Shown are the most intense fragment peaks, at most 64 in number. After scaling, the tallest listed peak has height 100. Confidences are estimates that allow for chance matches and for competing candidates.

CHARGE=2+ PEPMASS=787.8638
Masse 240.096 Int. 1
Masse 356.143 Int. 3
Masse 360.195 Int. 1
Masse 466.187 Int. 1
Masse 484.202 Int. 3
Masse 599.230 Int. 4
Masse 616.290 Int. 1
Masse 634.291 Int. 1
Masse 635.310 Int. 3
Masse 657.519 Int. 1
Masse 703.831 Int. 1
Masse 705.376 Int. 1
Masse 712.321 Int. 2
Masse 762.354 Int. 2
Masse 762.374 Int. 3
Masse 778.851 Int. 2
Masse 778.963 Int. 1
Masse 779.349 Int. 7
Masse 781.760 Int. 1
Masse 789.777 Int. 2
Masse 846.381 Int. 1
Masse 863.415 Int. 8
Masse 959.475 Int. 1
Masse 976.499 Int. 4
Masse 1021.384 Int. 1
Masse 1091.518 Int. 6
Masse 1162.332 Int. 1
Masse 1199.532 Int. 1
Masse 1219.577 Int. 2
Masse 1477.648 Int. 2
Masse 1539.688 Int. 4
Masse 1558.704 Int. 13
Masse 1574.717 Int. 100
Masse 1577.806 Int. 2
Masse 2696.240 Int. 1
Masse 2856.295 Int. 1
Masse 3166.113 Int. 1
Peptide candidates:
1. PEEQDLTQEQTEK (99%)
Error: +1.5 ppm
Explained intensity: 77%
From protein: FAS-associated factor 2 (Faf2, Q3TDN2)
Precursor neutral mass: 1573.713 Da
Termini: one end was not made by the enzyme
Ions assigned:
Masse 240.096 Int. 1 ?
Masse 356.143 Int. 3 b_3
Masse 360.195 Int. 1 ?
Masse 466.187 Int. 1 b_4-H2O
Masse 484.202 Int. 3 b_4
Masse 599.230 Int. 4 b_5
Masse 616.290 Int. 1 y_5-H2O
Masse 634.291 Int. 1 ?
Masse 635.310 Int. 3 ?
Masse 657.519 Int. 1 ?
Masse 703.831 Int. 1 ?
Masse 705.376 Int. 1 ?
Masse 712.321 Int. 2 b_6
Masse 762.354 Int. 2 y_6
Masse 762.374 Int. 3 ?
Masse 778.851 Int. 2 prec-H2O^2
Masse 778.963 Int. 1 ?
Masse 779.349 Int. 7 prec-NH3^2
Masse 781.760 Int. 1 ?
Masse 789.777 Int. 2 ?
Masse 846.381 Int. 1 y_7-NH3
Masse 863.415 Int. 8 y_7
Masse 959.475 Int. 1 y_8-NH3
Masse 976.499 Int. 4 y_8
Masse 1021.384 Int. 1 ?
Masse 1091.518 Int. 6 y_9
Masse 1162.332 Int. 1 ?
Masse 1199.532 Int. 1 ?
Masse 1219.577 Int. 2 y_10
Masse 1477.648 Int. 2 y_12
Masse 1539.688 Int. 4 ?
Masse 1558.704 Int. 13 ?
Masse 1574.717 Int. 100 prec
Masse 1577.806 Int. 2 ?
Masse 2696.240 Int. 1 ?
Masse 2856.295 Int. 1 ?
Masse 3166.113 Int. 1 ?

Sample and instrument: The sample originates from Mus musculus. Sperm lysed in 6 M urea, methanol-chloroform precipitation, Rapigest, DTT reduction, iodoacetamide alkylation, in-solution trypsin digestion, C18 tip cleanup; nanoLC C18 18-min gradient on timsTOF Pro, positive mode. Conditions of this sample: material: sperm; genotype: wild type; extract: urea lysate, trypsin digest. The peptides result from digestion with trypsin. MS instrument: timsTOF Pro.